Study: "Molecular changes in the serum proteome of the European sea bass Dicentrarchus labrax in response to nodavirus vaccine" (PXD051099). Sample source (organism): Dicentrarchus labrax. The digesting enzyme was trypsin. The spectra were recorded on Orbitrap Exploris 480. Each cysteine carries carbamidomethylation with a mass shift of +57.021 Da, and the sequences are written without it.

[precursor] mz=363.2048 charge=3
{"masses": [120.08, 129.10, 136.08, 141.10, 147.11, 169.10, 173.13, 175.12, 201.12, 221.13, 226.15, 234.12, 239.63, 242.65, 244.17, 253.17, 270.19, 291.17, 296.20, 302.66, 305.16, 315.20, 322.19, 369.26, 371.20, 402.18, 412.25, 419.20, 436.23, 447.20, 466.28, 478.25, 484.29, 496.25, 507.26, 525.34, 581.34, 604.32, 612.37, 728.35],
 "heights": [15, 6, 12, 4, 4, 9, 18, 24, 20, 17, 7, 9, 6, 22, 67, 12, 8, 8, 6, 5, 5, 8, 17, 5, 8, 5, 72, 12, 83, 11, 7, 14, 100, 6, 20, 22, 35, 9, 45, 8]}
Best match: LRVDPANFR (firm)
Modified residues: none
Molecular formula: C48H78N16O13
Mass error: -0.8 ppm
Intensity explained: 53%
Cleavages seen: 7 of 8
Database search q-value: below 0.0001
Organism: Dicentrarchus labrax
Identified fragments: y1 = 175.12; y2 = 322.19; y3 = 436.23; y4 = 507.26; y5 = 604.32; y5++ = 302.66; b2 = 270.19; b3 = 369.26; b4 = 484.29; b4++ = 242.65; b5 = 581.34; b5++ = 291.17; y2-NH3 = 305.16; y3-NH3 = 419.20; b2-NH3 = 253.17; b4-H2O = 466.28; internal PA-CO = 141.10; internal PA = 169.10; internal RVD = 371.20; immonium F = 120.08
Probable co-eluting peptide: LSIPAPK [z=2] - y1 = 147.11; b2 = 201.12; y2 = 244.17; y3 = 315.20; y4 = 412.25; y5 = 525.34; y6 = 612.37